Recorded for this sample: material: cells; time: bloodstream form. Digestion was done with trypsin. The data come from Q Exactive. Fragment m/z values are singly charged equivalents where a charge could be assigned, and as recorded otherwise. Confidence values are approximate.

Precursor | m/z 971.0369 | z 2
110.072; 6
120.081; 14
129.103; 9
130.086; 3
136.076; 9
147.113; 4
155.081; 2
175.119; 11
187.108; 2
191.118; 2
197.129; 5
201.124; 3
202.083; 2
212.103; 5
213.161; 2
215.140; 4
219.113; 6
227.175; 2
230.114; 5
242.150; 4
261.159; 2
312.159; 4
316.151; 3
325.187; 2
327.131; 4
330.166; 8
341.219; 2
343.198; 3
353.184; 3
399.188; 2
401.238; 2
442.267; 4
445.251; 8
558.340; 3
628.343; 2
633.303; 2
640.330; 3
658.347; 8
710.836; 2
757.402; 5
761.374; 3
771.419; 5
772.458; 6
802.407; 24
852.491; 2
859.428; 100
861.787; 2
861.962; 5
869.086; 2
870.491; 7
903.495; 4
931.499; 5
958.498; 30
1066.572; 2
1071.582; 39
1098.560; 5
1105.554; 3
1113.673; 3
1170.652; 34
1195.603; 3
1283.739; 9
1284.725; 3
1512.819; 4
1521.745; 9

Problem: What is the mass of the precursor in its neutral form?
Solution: 1940.059 Da, from (m/z − 1.00728) × 2.

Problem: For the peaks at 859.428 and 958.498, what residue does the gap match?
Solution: With a residue mass of 99.068, valine (V) matches the gap of 99.070.

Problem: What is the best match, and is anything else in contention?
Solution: ITDVTQLVLVGPTQEATR (confidence 99%)

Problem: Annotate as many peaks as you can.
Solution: 175.119 y1; 802.407 y7; 859.428 y8; 958.498 y9; 1071.582 y10; 1170.652 y11; 1283.739 y12; 215.140 b2; 330.166 b3; 658.347 b6; 771.419 b7; 870.491 b8; 197.129 b2-H2O; 312.159 b3-H2O; 640.330 b6-H2O; 852.491 b8-H2O; 155.081 int GP; 201.124 int VT; 212.103 int TQ-H2O; 213.161 int LV; 230.114 int TQ; 242.150 int QL; 316.151 int TDV; 325.187 int TQL-H2O; 341.219 int QLV; 343.198 int TQL; 442.267 int VTQL

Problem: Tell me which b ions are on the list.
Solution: b2, b3, b6, b7 and b8.

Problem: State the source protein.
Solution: Uncharacterized protein (Tb07.2F2.460, Q57VJ3), residues 146 to 163.